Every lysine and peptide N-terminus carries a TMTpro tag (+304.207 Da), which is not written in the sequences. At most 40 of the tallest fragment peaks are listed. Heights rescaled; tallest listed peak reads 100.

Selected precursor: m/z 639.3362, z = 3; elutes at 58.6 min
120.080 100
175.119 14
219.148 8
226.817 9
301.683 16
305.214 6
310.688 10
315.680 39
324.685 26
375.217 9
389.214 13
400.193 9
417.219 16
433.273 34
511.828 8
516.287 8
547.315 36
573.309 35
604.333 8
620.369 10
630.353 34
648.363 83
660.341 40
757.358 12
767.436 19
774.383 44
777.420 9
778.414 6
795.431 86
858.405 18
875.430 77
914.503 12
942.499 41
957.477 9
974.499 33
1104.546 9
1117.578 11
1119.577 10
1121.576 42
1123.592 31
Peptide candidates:
1. QNTFFVTNSGVQNR, probability 0.99
PTMs: only the fixed ones
Chemical formula: C77[13C]7H131N23[15N]2O26
Calculated monoisotopic mass: 1914.9873 Da
Bond coverage: 12 of 13
Precursor neutral mass: 1914.987 Da
Residues whose order the peaks leave open: Q12-N13
What each peak is:
mz,ion
175.119,y1
417.219,y3
516.287,y4
573.309,y5
660.341,y6
774.383,y7
875.430,y8
974.499,y9
1121.576,y10
433.273,b1
547.315,b2
648.363,b3
795.431,b4
942.499,b5
400.193,y3-NH3
757.358,y7-NH3
858.405,y8-NH3
957.477,y9-NH3
1104.546,y10-NH3
630.353,b3-H2O
777.420,b4-H2O
620.369,a3
767.436,a4
914.503,a5
120.080,imm. F
305.214,tag ion

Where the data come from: Proteins were digested with trypsin. The mass spectrometer was Orbitrap Fusion Lumos.